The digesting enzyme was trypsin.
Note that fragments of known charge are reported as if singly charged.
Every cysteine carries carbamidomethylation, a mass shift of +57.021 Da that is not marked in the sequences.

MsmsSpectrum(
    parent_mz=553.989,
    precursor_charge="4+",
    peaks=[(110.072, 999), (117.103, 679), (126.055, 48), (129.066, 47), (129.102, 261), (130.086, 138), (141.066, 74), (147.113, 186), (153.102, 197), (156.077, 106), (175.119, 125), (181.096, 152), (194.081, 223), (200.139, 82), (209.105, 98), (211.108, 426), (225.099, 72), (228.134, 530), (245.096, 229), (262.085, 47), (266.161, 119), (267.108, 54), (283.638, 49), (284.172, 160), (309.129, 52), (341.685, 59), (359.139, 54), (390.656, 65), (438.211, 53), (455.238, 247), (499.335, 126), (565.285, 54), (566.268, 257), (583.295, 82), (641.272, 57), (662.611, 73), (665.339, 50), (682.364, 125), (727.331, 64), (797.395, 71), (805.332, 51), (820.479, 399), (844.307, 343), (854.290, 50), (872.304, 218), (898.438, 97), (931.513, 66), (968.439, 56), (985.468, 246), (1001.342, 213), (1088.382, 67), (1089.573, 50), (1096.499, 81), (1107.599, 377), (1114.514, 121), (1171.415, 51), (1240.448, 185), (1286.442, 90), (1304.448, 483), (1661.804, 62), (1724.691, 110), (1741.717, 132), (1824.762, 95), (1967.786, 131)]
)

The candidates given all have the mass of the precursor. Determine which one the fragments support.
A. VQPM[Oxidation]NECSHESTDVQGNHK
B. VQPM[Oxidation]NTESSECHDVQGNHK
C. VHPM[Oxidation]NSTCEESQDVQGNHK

Selected: A, VQPM[Oxidation]NECSHESTDVQGNHK.

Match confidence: 99%
Annotated peaks: y_1 147.113 | y_2 284.172 | y_4 455.238 | y_5 583.295 | y_6 682.364 | y_6(2+) 341.685 | y_7 797.395 | y_8 898.438 | y_9 985.468 | y_10 1114.514 | y_15 1741.717 | y_17(3+) 662.611 | b_2 228.134 | y_1-H2O 129.102 | y_1-NH3 130.086 | y_2-H2O 266.161 | y_4-NH3 438.211 | y_5-NH3 566.268 | y_5-NH3(2+) 283.638 | y_6-NH3 665.339 | y_9-NH3 968.439 | y_10-H2O 1096.499 | y_14-H2O(2+) 805.332 | y_15-NH3 1724.691 | y_16-CH4SO 1824.762 | y_17-H2O 1967.786 | b_2-NH3 211.108 | a_2 200.139 | int(SH) 225.099 | int(PM[Oxidation]) 245.096 | int(M[Oxidation]N) 262.085 | int(HE) 267.108 | int(GNH) 309.129 | int(PM[Oxidation]N) 359.139 | imm H 110.072